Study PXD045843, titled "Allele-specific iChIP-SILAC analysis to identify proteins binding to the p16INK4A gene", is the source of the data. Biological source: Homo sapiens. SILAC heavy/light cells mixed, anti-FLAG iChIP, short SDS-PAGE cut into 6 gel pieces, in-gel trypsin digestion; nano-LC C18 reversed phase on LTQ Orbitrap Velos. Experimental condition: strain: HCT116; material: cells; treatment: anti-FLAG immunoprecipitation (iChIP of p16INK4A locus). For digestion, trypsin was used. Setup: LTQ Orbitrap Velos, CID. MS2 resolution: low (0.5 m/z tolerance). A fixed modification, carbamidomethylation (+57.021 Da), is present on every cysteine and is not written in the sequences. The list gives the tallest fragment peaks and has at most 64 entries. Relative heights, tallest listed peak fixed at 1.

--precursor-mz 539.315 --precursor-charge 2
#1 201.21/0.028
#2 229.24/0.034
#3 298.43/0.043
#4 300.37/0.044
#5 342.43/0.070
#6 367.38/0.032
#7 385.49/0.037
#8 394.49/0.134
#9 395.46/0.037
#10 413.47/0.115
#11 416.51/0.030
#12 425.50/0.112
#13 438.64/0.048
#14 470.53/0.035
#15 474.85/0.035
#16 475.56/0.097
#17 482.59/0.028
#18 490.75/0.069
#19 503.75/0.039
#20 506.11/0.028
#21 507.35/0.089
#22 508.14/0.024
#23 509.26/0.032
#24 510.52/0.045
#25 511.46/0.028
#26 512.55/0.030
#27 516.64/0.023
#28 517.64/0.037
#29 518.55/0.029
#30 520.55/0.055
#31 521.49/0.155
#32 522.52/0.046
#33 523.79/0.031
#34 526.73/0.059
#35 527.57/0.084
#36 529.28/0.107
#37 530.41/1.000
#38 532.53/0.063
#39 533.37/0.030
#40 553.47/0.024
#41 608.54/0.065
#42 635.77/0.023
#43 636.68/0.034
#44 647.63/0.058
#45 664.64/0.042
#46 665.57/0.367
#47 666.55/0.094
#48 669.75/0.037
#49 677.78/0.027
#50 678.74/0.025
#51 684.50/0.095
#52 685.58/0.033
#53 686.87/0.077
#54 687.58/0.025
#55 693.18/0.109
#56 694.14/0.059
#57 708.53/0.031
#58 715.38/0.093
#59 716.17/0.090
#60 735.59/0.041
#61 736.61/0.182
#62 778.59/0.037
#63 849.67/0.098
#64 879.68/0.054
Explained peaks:
prec-H2O(2+): 530.41
y7: 665.57
y8: 736.61
y4: 394.49
b4: 413.47
y9(2+): 425.50
y9: 849.67
b7: 684.50
y5: 507.35
b3: 342.43
y6: 608.54
y7-H2O: 647.63
a4: 385.49
b5: 470.53
b2: 229.24
b7 13C: 685.58
a2: 201.21
b6-H2O: 553.47
Top candidate: LDLAGTLPGSK(+6), 0.99
Modifications: a heavy SILAC label on K11 | Elemental formula: C41[13C]6H82N12O16 | Calculated mass: 1076.6173 Da | Matched intensity: 53% | Backbone bonds with an ion: 6 of 10 | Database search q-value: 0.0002 | From protein: Proliferation marker protein Ki-67 (MKI67, P46013) | Protein's organism: Homo sapiens